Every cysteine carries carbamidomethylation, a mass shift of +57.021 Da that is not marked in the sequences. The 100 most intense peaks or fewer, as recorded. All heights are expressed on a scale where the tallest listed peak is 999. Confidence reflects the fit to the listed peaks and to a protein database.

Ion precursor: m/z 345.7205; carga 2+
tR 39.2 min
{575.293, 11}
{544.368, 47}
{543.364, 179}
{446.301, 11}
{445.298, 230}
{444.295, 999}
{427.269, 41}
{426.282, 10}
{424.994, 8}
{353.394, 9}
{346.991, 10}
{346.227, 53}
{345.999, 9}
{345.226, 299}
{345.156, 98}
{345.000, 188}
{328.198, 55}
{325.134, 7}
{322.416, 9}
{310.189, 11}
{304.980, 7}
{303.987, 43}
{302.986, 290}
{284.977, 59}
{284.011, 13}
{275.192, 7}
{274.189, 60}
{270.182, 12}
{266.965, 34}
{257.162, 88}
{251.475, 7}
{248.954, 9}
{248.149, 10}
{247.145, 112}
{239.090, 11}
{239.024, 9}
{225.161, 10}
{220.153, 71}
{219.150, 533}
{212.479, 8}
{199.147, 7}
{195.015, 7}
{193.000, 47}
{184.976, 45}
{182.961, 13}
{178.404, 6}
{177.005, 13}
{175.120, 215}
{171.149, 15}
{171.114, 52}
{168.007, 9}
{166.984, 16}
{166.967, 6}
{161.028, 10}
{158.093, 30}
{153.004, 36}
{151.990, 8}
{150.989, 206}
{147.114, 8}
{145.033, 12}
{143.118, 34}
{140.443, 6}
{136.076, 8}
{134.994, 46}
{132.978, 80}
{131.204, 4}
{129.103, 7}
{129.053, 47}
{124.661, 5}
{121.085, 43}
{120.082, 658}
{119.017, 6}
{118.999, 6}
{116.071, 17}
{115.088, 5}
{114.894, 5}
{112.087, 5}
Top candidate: FVVAVR [0.90]
Elemental formula: C33H55N9O7; Error: +5.8 ppm; Intensity explained: 64%; Bond coverage: 4 of 5; Source protein: Protein mono-ADP-ribosyltransferase PARP12 (PARP12, Q9H0J9); Species: Homo sapiens
Peak annotations: 112.087 = immonium R-NH3, 120.082 = immonium F, 121.085 = immonium F isotope, 143.118 = internal-VA-CO, 158.093 = y_1-NH3+, 171.114 = internal-VA, 171.149 = internal-VV-CO, 175.120 = y_1+, 199.147 = internal-VV, 219.150 = a_2+, 220.153 = a_2+ isotope, 247.145 = b_2+, 248.149 = b_2+ isotope, 257.162 = y_2-NH3+, 270.182 = internal-VVA, 274.189 = y_2+, 275.192 = y_2+ isotope, 426.282 = y_4-H2O+, 427.269 = y_4-NH3+, 444.295 = y_4+, 445.298 = y_4+ isotope, 446.301 = y_4+ 2nd isotope, 543.364 = y_5+, 544.368 = y_5+ isotope

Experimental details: The sample material stems from Homo sapiens. Enzymatic digestion was performed using trypsin. The peptide ions were fragmented by HCD.